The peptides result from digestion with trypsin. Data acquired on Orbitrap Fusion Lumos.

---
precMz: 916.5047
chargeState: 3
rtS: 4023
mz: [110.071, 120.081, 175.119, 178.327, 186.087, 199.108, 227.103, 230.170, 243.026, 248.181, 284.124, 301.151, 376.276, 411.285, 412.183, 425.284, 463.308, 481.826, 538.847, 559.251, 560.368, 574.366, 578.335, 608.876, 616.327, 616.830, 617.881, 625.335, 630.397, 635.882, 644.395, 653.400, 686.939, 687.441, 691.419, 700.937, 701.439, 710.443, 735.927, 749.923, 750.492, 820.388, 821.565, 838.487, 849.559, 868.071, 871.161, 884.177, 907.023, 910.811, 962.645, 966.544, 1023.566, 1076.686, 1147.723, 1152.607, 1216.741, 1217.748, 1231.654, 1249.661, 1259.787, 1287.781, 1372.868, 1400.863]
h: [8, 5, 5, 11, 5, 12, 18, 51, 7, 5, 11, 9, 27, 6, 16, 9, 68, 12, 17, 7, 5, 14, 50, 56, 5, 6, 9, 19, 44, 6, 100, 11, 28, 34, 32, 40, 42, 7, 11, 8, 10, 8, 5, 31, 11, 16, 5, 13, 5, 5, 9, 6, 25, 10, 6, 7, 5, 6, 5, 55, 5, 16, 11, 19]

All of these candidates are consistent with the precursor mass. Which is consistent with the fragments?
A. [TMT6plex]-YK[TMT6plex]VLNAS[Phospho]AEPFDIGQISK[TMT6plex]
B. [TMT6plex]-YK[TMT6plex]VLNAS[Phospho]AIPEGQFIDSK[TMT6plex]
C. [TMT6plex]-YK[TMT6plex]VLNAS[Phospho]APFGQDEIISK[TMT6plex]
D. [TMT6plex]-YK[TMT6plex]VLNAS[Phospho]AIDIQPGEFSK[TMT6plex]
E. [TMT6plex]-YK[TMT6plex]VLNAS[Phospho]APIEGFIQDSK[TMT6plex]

Choose B, [TMT6plex]-YK[TMT6plex]VLNAS[Phospho]AIPEGQFIDSK[TMT6plex]. Series b and y, matched ions: 11 for A, 20 for B, 11 for C, 14 for D and 15 for E.

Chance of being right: 99%
What each peak is:
644.40: b8-H3PO4++
463.31: y2
608.88: b7-H3PO4++
1249.66: y9
230.17: whole tag
578.34: y3
701.44: b9-H3PO4++ 13C
700.94: b9-H3PO4++
691.42: y4
838.49: y5
376.28: y1
1023.57: y7
625.34: y9++
1400.86: b9-H3PO4
227.10: PE internal
538.85: b5++
412.18: PEGQ internal
1287.78: b8-H3PO4
574.37: b6++
481.83: b4++
199.11: PE-CO internal
284.12: PEG internal
849.56: b3
750.49: b2
1076.69: b5
425.28: b3++
962.65: b4
749.92: b9++
1152.61: y8
559.25: PEGQF internal
1147.72: b6
616.83: y9-H2O++ 13C
1217.75: b7-H3PO4 13C
966.54: y6
1216.74: b7-H3PO4
120.08: immonium F
1231.65: y9-H2O
616.33: y9-H2O++
186.09: NA internal
821.57: a3